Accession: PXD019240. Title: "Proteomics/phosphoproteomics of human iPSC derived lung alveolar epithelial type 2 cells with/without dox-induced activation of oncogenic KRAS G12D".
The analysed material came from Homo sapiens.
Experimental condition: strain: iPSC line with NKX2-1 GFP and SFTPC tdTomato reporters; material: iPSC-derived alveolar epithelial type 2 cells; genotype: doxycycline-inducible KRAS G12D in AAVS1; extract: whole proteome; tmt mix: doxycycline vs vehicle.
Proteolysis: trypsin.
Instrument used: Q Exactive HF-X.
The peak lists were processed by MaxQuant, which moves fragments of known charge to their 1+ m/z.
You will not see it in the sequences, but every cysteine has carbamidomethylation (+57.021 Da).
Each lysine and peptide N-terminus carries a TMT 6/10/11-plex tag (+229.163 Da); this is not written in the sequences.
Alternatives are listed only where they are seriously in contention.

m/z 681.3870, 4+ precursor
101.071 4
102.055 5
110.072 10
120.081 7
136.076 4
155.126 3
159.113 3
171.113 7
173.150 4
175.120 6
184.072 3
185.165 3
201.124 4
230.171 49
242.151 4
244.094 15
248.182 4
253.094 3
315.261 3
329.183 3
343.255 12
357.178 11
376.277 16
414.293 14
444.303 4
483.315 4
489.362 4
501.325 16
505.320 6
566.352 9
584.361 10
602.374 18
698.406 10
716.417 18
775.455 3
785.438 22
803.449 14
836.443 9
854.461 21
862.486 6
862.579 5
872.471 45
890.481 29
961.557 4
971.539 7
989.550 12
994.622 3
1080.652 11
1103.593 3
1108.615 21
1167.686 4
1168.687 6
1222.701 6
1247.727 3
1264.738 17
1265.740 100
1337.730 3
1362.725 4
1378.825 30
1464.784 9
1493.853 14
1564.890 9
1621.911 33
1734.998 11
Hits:
1. LASTNSSVLGADLPSSMKEK (secure)
Monoisotopic mass: 2721.5191 Da; Precursor error: -0.1 ppm; Intensity explained: 51%; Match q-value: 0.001; Species: Homo sapiens; Neutral mass: 2721.519 Da; Order not shown by the fragments: L9-L13, S16-M17
Marked peaks:
E immonium: 102.055
whole tag: 230.171
int. LGA: 242.151
int. GAD: 244.094
a1: 315.261
b1: 343.255
int. LGAD: 357.178
y1: 376.277
b2: 414.293
b3-H2O: 483.315
b3: 501.325
y2: 505.320
b4-H2O: 584.361
b4: 602.374
b5-H2O: 698.406
b5: 716.417
a6: 775.455
b6-H2O: 785.438
b6: 803.449
a7: 862.486
y3: 862.579
b7-H2O: 872.471
b7: 890.481
a8: 961.557
b8-H2O: 971.539
b8: 989.550
y5: 1080.652
y6: 1167.686
y7: 1264.738